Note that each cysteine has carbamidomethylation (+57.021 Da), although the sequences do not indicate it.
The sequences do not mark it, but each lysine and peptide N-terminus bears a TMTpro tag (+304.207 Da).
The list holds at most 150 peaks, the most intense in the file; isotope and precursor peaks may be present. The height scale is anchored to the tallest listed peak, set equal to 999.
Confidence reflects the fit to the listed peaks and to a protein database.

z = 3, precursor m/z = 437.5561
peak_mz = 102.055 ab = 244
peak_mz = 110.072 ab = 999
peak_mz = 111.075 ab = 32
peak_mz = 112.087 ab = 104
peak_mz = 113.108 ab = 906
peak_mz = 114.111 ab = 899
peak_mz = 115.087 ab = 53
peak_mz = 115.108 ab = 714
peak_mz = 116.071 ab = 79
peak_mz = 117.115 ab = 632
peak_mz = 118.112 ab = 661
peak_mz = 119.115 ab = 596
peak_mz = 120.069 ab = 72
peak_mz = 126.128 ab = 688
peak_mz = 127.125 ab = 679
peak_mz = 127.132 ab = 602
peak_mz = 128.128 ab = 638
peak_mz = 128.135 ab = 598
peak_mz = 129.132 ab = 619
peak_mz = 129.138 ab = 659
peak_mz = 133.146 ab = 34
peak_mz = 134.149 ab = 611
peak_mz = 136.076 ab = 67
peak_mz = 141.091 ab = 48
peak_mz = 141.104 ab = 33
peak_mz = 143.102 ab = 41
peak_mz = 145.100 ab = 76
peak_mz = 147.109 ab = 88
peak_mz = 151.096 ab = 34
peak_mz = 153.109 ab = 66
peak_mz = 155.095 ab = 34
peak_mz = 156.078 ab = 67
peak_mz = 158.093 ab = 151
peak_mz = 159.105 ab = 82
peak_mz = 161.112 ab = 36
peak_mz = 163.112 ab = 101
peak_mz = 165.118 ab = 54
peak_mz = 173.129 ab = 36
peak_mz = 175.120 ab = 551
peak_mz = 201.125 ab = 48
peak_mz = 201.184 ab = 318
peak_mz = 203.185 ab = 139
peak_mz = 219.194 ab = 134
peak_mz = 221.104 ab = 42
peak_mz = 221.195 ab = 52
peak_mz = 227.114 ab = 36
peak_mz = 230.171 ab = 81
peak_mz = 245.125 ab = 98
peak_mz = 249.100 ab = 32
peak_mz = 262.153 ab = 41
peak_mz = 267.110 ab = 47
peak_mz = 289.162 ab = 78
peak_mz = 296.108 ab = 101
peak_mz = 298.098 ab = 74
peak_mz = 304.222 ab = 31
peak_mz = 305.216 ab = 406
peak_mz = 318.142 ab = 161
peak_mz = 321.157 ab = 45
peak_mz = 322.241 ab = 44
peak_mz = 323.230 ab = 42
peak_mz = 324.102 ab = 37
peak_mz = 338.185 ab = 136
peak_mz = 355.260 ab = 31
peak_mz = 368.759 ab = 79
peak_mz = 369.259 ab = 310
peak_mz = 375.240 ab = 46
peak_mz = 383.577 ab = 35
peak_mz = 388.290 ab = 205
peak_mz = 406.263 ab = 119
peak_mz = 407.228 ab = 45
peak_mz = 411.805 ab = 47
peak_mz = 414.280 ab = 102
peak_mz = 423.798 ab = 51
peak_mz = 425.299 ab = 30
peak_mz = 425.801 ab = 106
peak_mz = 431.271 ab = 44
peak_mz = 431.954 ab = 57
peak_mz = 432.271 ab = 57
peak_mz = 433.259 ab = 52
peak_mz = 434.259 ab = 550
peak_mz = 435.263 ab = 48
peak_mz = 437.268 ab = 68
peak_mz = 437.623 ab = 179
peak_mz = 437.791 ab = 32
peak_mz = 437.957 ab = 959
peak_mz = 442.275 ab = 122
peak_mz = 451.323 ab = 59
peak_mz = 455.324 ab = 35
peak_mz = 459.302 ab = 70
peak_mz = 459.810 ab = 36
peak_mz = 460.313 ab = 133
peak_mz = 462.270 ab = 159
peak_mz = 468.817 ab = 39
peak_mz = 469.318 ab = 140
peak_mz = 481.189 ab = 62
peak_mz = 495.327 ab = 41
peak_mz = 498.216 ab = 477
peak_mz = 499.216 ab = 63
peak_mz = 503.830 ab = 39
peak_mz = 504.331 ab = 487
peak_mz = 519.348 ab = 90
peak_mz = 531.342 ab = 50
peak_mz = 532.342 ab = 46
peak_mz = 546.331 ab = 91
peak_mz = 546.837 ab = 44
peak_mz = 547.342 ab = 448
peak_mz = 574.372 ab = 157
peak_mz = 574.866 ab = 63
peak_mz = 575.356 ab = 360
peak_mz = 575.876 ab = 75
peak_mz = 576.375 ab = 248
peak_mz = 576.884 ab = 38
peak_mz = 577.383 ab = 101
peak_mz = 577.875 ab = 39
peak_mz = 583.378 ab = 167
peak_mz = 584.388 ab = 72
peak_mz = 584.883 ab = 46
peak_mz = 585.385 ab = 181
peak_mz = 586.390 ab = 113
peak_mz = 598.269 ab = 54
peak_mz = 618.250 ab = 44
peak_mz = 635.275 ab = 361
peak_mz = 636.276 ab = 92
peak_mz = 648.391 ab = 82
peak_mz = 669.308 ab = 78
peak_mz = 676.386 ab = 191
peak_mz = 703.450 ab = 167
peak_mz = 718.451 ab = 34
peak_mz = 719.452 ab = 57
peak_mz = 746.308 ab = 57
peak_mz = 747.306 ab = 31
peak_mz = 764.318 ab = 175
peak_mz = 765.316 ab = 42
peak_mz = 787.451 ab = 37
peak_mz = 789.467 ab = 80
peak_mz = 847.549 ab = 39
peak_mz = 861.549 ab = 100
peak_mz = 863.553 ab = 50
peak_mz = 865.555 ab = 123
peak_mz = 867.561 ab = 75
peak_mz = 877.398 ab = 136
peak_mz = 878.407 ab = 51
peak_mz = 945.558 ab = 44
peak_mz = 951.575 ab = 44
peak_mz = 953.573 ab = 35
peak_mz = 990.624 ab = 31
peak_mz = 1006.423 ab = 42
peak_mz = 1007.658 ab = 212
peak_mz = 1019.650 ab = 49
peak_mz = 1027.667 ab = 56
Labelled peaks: 175.120: y1 | 338.185: y2 | 498.216: y3 | 635.275: y4 | 318.142: y4++ | 764.318: y5 | 877.398: y6 | 434.259: b1 | 547.342: b2 | 676.386: b3 | 407.228: b4++ | 158.093: y1-NH3 | 321.157: y2-NH3 | 481.189: y3-NH3 | 618.250: y4-NH3 | 746.308: y5-H2O | 406.263: a1 | 519.348: a2 | 648.391: a3 | 102.055: imm E | 110.072: imm H | 112.087: imm R-NH3 | 136.076: imm Y | 305.216: cleaved tag | 126.128: reporter ion | 127.125: reporter ion | 127.132: reporter ion | 128.128: reporter ion | 128.135: reporter ion | 129.132: reporter ion | 129.138: reporter ion | 133.146: reporter ion | 134.149: reporter ion | 111.075: imm H isotope | 435.263: b1 isotope | 499.216: y3 isotope | 636.276: y4 isotope | 747.306: y5-H2O isotope | 765.316: y5 isotope | 878.407: y6 isotope
Ranked matches:
  ELEHCYR (99%)
Modifications: only the fixed ones; Chemical formula: C50[13C]7H88N14[15N]2O17S; Theoretical neutral mass: 1309.6410 Da; Share of listed intensity explained: 44%; Bonds covered: 6 of 6; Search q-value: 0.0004; Protein: HECT-type E3 ubiquitin transferase (Herc1, E9PZP8); Order taken from the database: none

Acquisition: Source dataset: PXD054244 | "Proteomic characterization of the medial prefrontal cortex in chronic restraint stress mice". Sample species: Mus musculus. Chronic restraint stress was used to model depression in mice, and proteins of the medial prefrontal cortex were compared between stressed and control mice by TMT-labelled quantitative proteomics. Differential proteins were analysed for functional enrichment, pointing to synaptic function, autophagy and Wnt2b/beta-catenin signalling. Sample conditions: material: medial prefrontal cortex. Peptides were produced with trypsin as the protease. Which instrument? Orbitrap Fusion Lumos.